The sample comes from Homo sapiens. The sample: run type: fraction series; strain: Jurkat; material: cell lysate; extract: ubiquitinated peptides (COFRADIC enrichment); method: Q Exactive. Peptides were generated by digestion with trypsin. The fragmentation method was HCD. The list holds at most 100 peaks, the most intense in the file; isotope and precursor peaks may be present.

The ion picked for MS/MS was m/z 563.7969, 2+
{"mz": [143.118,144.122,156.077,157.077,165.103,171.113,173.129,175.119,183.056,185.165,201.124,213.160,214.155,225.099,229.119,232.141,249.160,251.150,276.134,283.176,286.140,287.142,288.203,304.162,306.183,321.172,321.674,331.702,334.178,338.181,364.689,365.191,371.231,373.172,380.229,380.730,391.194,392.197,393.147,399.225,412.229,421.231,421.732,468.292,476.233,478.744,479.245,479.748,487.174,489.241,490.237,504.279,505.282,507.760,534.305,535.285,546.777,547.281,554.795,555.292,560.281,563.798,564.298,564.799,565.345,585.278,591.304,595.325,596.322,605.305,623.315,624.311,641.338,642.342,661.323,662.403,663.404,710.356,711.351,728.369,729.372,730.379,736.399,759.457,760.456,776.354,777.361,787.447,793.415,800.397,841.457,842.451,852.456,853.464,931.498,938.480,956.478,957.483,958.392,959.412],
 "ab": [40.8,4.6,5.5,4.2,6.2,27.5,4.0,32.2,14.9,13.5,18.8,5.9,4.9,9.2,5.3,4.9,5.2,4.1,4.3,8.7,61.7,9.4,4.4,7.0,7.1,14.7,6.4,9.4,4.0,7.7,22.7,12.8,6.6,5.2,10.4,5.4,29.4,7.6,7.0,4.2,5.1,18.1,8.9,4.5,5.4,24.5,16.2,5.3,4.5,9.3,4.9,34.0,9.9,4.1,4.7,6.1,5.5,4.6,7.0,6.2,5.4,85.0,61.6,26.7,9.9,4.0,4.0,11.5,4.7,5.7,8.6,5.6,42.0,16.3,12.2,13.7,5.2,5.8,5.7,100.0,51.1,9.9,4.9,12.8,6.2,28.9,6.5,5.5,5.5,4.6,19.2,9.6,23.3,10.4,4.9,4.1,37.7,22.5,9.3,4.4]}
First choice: GLDISHISQ[+0.9840]R - 99%
Chemical formula: C47H79N15O17
Calculated mass: 1125.5778 Da
Mass error: +1.3 ppm
Share of listed intensity explained: 72%
Backbone bonds with an ion: 9 of 9
Protein match: Nuclear pore complex protein Nup93 (NUP93, Q8N1F7)
Stretches of unproven order: none
Annotation: 728.369 -> y6 | 563.798 -> p^2 | 286.140 -> b3 | 564.298 -> p^2+i | 729.372 -> y6+i | 641.338 -> y5 | 143.118 -> a2 | 956.478 -> y8 | 504.279 -> y4 | 175.119 -> y1 | 391.194 -> y3 | 171.113 -> b2 | 564.799 -> p^2+2i | 478.744 -> y8^2 | 364.689 -> y6^2 | 957.483 -> y8+i | 841.457 -> y7 | 201.124 -> int(IS) | 421.231 -> y7^2 | 642.342 -> y5+i | 479.245 -> y8^2+i | 321.172 -> y5^2 | 365.191 -> y6^2+i | 595.325 -> a6 | 505.282 -> y4+i | 730.379 -> y6+2i | 287.142 -> b3+i | 225.099 -> int(SH) | 421.732 -> y7^2+i | 623.315 -> b6 | 338.181 -> int(ISH) | 392.197 -> y3+i | 304.162 -> y2 | 554.795 -> p-18^2 | 371.231 -> a4 | 321.674 -> y5^2+i | 555.292 -> p-18^2+i | 535.285 -> y9^2 | 710.356 -> y6-18 | 605.305 -> b6-18 | 624.311 -> y5-17 | 229.119 -> int(LD) | 479.748 -> y8^2+2i | 412.229 -> y7-18^2 | 736.399 -> b7 | 144.122 -> a2+i | 399.225 -> b4 | 251.150 -> int(HI) | 173.129 -> int(IS-28)